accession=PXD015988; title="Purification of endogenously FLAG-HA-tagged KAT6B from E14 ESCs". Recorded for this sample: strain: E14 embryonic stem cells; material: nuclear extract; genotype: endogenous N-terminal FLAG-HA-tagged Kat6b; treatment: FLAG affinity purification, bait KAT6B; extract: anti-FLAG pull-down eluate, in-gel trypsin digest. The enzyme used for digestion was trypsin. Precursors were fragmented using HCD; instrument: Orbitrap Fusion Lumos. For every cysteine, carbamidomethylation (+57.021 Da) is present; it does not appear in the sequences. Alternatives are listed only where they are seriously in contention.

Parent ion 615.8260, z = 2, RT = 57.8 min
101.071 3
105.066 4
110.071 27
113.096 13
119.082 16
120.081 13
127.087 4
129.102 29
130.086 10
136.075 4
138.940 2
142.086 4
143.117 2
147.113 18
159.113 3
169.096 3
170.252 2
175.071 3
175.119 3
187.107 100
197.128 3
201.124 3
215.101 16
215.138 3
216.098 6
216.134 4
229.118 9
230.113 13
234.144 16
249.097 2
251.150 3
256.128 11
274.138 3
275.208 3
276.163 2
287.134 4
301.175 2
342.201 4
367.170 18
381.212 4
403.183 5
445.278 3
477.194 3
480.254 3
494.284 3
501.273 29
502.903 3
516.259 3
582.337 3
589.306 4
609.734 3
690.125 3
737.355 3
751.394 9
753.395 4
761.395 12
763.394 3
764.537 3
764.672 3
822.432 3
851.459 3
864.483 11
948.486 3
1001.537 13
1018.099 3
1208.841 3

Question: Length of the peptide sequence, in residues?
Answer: It contains 10 residues.

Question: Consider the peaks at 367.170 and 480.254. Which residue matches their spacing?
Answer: gap=113.084; residue=leucine or isoleucine (L/I); residue mass=113.084

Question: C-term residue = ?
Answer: Lysine, i.e. K.

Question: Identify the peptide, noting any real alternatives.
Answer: TQHLQELFSK (confidence 0.99)

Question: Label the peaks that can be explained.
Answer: 101.071 (imm Q), 110.071 (imm H), 120.081 (imm F), 129.102 (y1-H2O), 130.086 (y1-NH3), 147.113 (y1), 216.134 (y2-H2O), 230.113 (b2), 234.144 (y2), 367.170 (b3), 381.212 (y3), 480.254 (b4), 501.273 (y8++), 737.355 (b6), 751.394 (y6), 864.483 (y7), 1001.537 (y8)